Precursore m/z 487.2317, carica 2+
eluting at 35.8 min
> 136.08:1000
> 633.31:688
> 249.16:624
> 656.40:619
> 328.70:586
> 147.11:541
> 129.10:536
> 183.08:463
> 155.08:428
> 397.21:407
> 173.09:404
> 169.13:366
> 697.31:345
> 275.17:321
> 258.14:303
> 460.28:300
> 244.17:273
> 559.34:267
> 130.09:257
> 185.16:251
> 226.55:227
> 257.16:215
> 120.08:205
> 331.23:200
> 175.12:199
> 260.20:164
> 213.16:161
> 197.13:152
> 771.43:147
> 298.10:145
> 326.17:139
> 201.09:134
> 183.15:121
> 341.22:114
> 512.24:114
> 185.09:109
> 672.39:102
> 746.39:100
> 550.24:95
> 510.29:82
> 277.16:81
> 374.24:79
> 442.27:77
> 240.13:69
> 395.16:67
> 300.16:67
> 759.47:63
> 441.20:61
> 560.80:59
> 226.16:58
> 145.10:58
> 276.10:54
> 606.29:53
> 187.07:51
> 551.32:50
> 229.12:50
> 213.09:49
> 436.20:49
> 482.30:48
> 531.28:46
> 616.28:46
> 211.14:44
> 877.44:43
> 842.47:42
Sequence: YIFNNM[Oxidation]R
Confidence: 0.95
Modifications: oxidation on M6
Monoisotopic mass: 972.4487 Da
Precursor error: +0.1 ppm
Intensity explained: 26%
Protein match: D-lysine 5,6-aminomutase subunit alpha (CBS1_00010, A0ABX5QUD7)
Location: 433-439
Protein's organism: Fervidobacterium changbaicum
Order not fixed by the main ion series: Y1-I2, N5-M6
Identified fragments:
> 136.08:1000 = imm. Y
> 633.31:688 = y5-CH4SO
> 249.16:624 = a2
> 656.40:619 = none
> 328.70:586 = none
> 147.11:541 = none
> 129.10:536 = none
> 183.08:463 = none
> 155.08:428 = none
> 397.21:407 = none
> 173.09:404 = none
> 169.13:366 = none
> 697.31:345 = y5
> 275.17:321 = none
> 258.14:303 = none
> 460.28:300 = none
> 244.17:273 = none
> 559.34:267 = none
> 130.09:257 = none
> 185.16:251 = none
> 226.55:227 = none
> 257.16:215 = none
> 120.08:205 = imm. F
> 331.23:200 = none
> 175.12:199 = y1
> 260.20:164 = none
> 213.16:161 = none
> 197.13:152 = none
> 771.43:147 = none
> 298.10:145 = none
> 326.17:139 = none
> 201.09:134 = none
> 183.15:121 = none
> 341.22:114 = none
> 512.24:114 = none
> 185.09:109 = none
> 672.39:102 = none
> 746.39:100 = y6-CH4SO
> 550.24:95 = y4
> 510.29:82 = none
> 277.16:81 = b2
> 374.24:79 = none
> 442.27:77 = none
> 240.13:69 = none
> 395.16:67 = none
> 300.16:67 = none
> 759.47:63 = none
> 441.20:61 = none
> 560.80:59 = none
> 226.16:58 = none
> 145.10:58 = none
> 276.10:54 = none
> 606.29:53 = none
> 187.07:51 = none
> 551.32:50 = none
> 229.12:50 = none
> 213.09:49 = none
> 436.20:49 = y3
> 482.30:48 = none
> 531.28:46 = none
> 616.28:46 = none
> 211.14:44 = none
> 877.44:43 = none
> 842.47:42 = none
Probable second peptide in the scan: EADPVEAIK, charge 2, m/z 486.26; its peaks: y1 147.11, b2 201.09, y2 260.20, y3 331.23, y4 460.28, b5 512.24, y5 559.34, y6 656.40, y7 771.43, y8 842.47

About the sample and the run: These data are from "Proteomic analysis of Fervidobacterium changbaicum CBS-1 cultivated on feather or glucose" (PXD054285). Source species: Fervidobacterium changbaicum. Conditions of this sample: strain: CBS-1; genome: CP026721. Peptides were produced with trypsin as the protease. The instrument used was Orbitrap Exploris 480.